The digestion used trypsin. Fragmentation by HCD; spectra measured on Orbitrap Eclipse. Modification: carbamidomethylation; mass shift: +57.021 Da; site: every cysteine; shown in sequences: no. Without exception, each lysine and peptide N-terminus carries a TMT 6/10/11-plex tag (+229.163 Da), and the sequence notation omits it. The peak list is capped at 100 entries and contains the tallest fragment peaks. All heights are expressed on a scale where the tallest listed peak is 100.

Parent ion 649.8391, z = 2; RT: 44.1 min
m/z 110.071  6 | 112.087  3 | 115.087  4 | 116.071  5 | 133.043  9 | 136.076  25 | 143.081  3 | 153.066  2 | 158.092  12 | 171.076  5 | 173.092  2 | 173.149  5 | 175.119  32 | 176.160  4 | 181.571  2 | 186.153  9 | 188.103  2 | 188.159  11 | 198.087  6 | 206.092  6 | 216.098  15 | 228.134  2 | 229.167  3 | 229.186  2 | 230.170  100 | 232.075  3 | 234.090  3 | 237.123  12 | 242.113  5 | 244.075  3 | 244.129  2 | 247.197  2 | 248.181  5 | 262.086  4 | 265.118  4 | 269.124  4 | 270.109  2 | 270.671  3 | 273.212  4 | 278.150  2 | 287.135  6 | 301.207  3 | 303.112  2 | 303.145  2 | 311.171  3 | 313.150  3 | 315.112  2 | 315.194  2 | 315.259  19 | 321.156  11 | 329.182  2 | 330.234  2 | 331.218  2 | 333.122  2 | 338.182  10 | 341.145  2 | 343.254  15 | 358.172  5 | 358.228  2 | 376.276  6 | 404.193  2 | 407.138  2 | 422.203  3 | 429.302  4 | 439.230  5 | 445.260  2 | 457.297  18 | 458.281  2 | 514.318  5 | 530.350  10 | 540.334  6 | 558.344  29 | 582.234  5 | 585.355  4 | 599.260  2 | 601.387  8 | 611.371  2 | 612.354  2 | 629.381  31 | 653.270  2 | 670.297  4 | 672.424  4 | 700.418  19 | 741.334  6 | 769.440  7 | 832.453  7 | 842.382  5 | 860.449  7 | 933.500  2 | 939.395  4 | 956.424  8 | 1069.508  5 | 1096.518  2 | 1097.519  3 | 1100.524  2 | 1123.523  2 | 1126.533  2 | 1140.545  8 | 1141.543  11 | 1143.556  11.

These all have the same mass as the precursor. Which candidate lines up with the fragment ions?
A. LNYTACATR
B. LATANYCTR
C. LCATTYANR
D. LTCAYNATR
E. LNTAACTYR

The answer is LNTAACTYR, option E.

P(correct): 0.99
Interpreted peaks:
- Imm-R-NH3, 112.087
- internal AA-CO, 115.087
- Imm-C(cam), 133.043
- Imm-Y, 136.076
- internal AA, 143.081
- y1-NH3, 158.092
- internal TA, 173.092
- y1, 175.119
- internal NT-CO, 188.103
- internal NT-H2O, 198.087
- internal NT, 216.098
- whole tag, 230.170
- internal AC, 232.075
- internal CT-CO, 234.090
- internal TY-CO, 237.123
- internal CT-H2O, 244.075
- internal TAA, 244.129
- internal CT, 262.086
- internal TY, 265.118
- internal NTA-H2O, 269.124
- internal NTA, 287.135
- internal AAC, 303.112
- internal ACT-H2O, 315.112
- a1, 315.259
- y2-NH3, 321.156
- internal ACT, 333.122
- y2, 338.182
- b1, 343.254
- internal NTAA, 358.172
- y3-NH3, 422.203
- a2, 429.302
- y3, 439.230
- b2, 457.297
- a3, 530.350
- b3-H2O, 540.334
- b3, 558.344
- y4-NH3, 582.234
- y4, 599.260
- a4, 601.387
- b4-H2O, 611.371
- b4-NH3, 612.354
- b4, 629.381
- y5-NH3, 653.270
- y5, 670.297
- a5, 672.424
- b5, 700.418
- y6, 741.334
- a6, 832.453
- y7, 842.382
- b6, 860.449
- y8-NH3, 939.395
- y8, 956.424